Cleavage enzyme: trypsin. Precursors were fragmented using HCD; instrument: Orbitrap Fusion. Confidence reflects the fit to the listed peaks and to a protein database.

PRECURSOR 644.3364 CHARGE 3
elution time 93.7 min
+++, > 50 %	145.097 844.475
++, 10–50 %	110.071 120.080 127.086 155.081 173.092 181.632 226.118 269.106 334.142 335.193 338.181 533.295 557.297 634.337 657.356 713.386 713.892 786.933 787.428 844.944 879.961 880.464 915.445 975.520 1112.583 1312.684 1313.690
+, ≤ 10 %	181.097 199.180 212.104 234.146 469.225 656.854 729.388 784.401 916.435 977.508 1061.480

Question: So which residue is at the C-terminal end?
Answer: Lysine (K).

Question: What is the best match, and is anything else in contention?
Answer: ATADFISLHMPLTPTTSK (99%)

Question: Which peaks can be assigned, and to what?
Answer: 234.15 y2, 335.19 y3, 533.30 y5, 634.34 y6, 844.48 y8, 975.52 y9, 1112.58 y10, 1312.68 y12, 656.85 y12^2, 713.39 y13^2, 786.93 y14^2, 879.96 y16^2, 173.09 b2, 155.08 b2-18, 226.12 b3-18, 145.10 a2, 269.11 internal HM, 334.14 internal ADF, 338.18 internal SLH, 469.23 internal SLHM, 110.07 Imm-H, 120.08 Imm-F, 657.36 y12^2+i, 713.89 y13^2+i, 787.43 y14^2+i, 1313.69 y12+i

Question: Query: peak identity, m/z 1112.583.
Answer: Ion: y10. m/z: 1112.583. Corresponds to the last 10 residues (HMPLTPTTSK), charge 1+.